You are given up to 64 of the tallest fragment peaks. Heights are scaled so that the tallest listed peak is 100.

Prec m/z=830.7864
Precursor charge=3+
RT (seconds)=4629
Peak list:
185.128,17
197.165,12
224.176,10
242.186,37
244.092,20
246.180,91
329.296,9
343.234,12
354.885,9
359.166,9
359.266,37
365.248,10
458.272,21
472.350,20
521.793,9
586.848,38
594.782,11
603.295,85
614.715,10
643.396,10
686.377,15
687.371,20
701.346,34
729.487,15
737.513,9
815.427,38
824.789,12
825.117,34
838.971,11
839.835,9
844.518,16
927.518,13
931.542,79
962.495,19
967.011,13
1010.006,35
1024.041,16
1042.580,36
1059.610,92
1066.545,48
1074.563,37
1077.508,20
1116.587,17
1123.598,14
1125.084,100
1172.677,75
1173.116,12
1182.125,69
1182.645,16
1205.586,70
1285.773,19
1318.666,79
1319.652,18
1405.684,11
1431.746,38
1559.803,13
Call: KITTNEQFNELIQSDKEIIVK
Reliability: confident, 99%
Mods: none
Precursor mass error: -0.1 ppm
Share of listed intensity explained: 79%
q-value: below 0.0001
Source protein: Thioredoxin-like protein YdbP (ydbP, P96611)
Location: 3-23
Fragment assignments:
ion	m/z
b2-H2O	224.176
b2	242.186
int(NE)	244.092
y2	246.180
b3	343.234
y3	359.266
y6^2+	365.248
y4	472.350
y9-NH3^2+	521.793
y10^2+	586.848
b10-NH3^2+	594.782
b10^2+	603.295
y11^2+	643.396
b6	687.371
y6	729.487
b7	815.427
prec-H2O^3+	824.789
prec-NH3^3+	825.117
y7	844.518
y8	931.542
b8	962.495
y16^2+	967.011
b17^2+	1010.006
y17^2+	1024.041
y9-NH3	1042.580
y9	1059.610
b18^2+	1066.545
y18^2+	1074.563
y19^2+	1125.084
y10	1172.677
y20-NH3^2+	1173.116
b10	1205.586
y11	1285.773
b11	1318.666
b12	1431.746
b13	1559.803

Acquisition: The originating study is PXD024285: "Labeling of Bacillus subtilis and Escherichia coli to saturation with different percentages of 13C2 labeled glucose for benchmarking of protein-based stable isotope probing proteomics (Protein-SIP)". The study covers Escherichia coli and Bacillus subtilis subsp. subtilis 6051-HGW. Digest: trypsin. Run on Q Exactive Plus, fragmented with HCD.